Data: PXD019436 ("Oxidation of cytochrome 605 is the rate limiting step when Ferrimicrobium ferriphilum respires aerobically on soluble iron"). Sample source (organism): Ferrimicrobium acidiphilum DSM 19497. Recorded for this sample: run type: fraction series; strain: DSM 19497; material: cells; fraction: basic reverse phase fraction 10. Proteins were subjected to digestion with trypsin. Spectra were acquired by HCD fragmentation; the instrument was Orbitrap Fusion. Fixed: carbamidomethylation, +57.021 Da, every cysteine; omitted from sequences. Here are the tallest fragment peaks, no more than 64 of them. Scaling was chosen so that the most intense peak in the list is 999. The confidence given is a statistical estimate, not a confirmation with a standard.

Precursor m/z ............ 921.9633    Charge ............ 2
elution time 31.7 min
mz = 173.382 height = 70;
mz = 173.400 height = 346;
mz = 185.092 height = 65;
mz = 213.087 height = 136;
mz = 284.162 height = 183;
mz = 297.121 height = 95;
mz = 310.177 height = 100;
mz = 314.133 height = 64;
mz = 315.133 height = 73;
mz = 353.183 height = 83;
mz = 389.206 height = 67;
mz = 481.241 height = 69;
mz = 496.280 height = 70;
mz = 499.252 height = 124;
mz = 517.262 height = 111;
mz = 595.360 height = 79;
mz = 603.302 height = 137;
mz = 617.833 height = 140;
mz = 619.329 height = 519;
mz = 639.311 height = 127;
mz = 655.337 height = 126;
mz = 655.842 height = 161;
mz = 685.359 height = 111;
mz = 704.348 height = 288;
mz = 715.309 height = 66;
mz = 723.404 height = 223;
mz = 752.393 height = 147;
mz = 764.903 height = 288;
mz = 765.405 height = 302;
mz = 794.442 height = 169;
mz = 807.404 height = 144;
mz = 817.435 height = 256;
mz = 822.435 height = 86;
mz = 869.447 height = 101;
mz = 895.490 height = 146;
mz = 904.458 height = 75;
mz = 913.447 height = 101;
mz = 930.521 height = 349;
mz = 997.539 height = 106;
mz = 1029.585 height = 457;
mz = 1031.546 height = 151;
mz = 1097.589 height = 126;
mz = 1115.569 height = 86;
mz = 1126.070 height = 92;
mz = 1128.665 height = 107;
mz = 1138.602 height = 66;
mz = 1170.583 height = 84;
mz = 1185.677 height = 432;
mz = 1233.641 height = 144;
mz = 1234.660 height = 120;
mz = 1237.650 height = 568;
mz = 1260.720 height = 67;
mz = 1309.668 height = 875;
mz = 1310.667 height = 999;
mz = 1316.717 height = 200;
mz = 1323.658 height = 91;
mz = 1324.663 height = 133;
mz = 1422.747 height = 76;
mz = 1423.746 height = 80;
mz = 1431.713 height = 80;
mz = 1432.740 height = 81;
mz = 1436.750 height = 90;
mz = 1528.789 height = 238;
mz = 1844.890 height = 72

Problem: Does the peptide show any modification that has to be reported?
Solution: No reportable modification.

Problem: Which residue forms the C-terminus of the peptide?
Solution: Arginine, symbol R.

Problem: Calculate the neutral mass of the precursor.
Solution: Result 1841.912 Da; calc: (m/z − 1.00728) × 2.

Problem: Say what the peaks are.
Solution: 603.302 y4; 704.348 y5 +T; 817.435 y6 +I; 930.521 y7 +L; 1029.585 y8 +V; 1128.665 y9 +V; 1185.677 y10 +G; 1316.717 y11 +M; 1528.789 y13 +PD; 764.903 y13^2; 315.133 b3 +EAN; 297.121 b3-H2O; 913.447 p-NH3^2; 765.405 y13^2 isotope

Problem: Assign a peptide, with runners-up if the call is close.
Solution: {"EANPDMGVVLITHYQR": "99%"}

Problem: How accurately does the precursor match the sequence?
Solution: Theory gives m/z 921.9620; the error is then +1.4 ppm.

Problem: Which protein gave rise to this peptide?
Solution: Vegetative protein 296 (sufC1, A0A0D8FYZ6), residues 194 to 209.